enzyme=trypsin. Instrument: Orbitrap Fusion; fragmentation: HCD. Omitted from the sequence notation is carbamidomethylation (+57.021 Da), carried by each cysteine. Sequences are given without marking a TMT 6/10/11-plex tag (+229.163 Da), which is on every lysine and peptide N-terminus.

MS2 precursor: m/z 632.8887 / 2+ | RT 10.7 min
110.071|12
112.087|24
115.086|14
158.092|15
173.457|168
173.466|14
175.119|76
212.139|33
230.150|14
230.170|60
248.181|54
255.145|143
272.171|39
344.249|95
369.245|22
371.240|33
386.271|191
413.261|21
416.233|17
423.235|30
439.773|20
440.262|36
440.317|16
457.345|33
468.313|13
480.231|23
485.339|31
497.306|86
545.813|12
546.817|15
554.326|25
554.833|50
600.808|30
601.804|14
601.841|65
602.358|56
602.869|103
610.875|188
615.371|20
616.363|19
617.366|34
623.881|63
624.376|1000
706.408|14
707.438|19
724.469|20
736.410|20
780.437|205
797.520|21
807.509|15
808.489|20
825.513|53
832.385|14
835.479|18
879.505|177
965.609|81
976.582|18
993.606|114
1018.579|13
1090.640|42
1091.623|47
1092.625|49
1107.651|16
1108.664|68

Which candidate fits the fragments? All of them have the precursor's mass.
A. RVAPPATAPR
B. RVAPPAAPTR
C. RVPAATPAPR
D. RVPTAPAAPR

C, sequence RVPAATPAPR. b and y ions matched in the spectrum: 10 for A, 7 for B, 12 for C and 10 for D.

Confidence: 0.99
Fragment matches:
immonium R-NH3 112.087
y1-NH3 158.092
y1 175.119
tag ion 230.170
y2-NH3 255.145
y2 272.171
b1 386.271
b6 2+ 413.261
y4-NH3 423.235
y4 440.262
a2 457.345
b2-NH3 468.313
b2 485.339
b8 2+ 497.306
precursor-H2O 2+ 623.881
precursor-NH3 2+ 624.376
b5-NH3 707.438
b5 724.469
y8 780.437
a6 797.520
b6-H2O 807.509
b6-NH3 808.489
b6 825.513
y9 879.505
a8 965.609
b8-NH3 976.582
b8 993.606